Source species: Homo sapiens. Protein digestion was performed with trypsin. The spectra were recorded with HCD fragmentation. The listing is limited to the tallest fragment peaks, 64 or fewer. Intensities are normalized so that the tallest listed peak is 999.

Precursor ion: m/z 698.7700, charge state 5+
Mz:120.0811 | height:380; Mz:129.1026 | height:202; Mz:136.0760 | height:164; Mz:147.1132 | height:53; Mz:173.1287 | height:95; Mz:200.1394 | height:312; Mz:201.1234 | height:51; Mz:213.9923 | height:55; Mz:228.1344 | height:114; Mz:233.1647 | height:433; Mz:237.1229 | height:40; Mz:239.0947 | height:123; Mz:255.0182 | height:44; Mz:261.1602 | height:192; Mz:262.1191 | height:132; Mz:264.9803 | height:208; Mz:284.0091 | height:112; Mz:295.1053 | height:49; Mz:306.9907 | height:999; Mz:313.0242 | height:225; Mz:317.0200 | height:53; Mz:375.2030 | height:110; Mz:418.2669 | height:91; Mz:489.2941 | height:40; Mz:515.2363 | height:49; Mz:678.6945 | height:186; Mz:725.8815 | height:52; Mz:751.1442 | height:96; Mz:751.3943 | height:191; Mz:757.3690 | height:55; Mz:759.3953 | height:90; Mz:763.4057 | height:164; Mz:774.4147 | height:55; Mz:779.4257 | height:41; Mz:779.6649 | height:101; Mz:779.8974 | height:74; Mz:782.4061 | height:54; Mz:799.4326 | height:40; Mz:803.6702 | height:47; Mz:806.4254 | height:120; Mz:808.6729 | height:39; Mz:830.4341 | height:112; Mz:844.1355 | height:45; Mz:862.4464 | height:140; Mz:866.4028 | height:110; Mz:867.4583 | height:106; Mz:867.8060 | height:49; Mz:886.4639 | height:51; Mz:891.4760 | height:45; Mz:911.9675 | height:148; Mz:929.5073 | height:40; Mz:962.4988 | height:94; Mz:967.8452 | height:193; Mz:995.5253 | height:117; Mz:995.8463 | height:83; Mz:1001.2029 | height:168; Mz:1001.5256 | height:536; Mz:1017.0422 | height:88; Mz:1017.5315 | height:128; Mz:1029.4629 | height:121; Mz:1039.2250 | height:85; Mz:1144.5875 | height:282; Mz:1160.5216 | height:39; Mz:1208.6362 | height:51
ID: IFNITDN[Deamidated]AAIKPGTPLYAAHFRPGQYVDVTAK (prob. 70%); or IFNITDNAAIKPGTPLYAAHFRPGQYVDVTAK selected as M+1 (prob. 15%)
Taxon: Homo sapiens
Peak identities for the first candidate: 1001.5256 [y28 3+]; 233.1647 [a2]; 120.0811 [immonium F]; 200.1394 [y2-H2O]; 1144.5875 [y21 2+]; 129.1026 [y1-H2O]; 967.8452 [y27 3+]; 261.1602 [b2]; 763.4057 [y21 3+]; 136.0760 [immonium Y]; 911.9675 [y16 2+]; 262.1191 [internal-FN]; 228.1344 [internal-NI]; 830.4341 [y15 2+]; 375.2030 [b3]; 867.4583 [y24 3+]; 962.4988 [y9-H2O]; 418.2669 [y4]; 759.3953 [y13 2+]; 1017.0422 [y18 2+]; 1039.2250 [y29 3+]; 147.1132 [y1]; 201.1234 [y2-NH3]; 1208.6362 [y22 2+]; 929.5073 [y26 3+]